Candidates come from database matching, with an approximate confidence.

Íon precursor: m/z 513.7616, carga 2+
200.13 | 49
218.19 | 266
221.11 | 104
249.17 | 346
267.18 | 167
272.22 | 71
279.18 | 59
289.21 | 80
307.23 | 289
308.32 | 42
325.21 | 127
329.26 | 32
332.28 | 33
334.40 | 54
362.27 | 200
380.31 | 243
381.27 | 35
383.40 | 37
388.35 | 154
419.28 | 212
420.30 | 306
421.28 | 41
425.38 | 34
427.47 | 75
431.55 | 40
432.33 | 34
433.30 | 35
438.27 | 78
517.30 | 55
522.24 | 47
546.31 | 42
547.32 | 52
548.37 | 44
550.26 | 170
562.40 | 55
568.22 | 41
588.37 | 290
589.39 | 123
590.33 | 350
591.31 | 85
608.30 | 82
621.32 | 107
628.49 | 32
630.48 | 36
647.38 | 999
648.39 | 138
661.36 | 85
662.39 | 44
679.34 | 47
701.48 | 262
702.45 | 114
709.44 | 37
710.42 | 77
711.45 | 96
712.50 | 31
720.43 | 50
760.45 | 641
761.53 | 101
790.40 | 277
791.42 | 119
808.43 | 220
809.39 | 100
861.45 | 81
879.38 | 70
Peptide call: EHLGMAVNR
Confidence in the match: 99%
Calculated monoisotopic mass: 1025.5076 Da | Intensity explained: 51% | Cleavages seen: 6 of 8 | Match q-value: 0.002 | Observed mass: 1025.509 Da
Marked peaks:
289.21  y2
388.35  y3
590.33  y5
647.38  y6
760.45  y7
267.18  b2
380.31  b3
568.22  b5
272.22  y2-NH3
249.17  b2-H2O
362.27  b3-H2O
419.28  b4-H2O
550.26  b5-H2O
621.32  b6-H2O
720.43  b7-H2O
710.42  a7
381.27  b3 13C
591.31  y5 13C
648.39  y6 13C
761.53  y7 13C

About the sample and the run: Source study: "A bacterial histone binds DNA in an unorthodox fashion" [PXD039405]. Digestion of the proteins employed trypsin. Tandem mass spectra were obtained by CID. The fragment scans are low resolution (about ±0.5 m/z).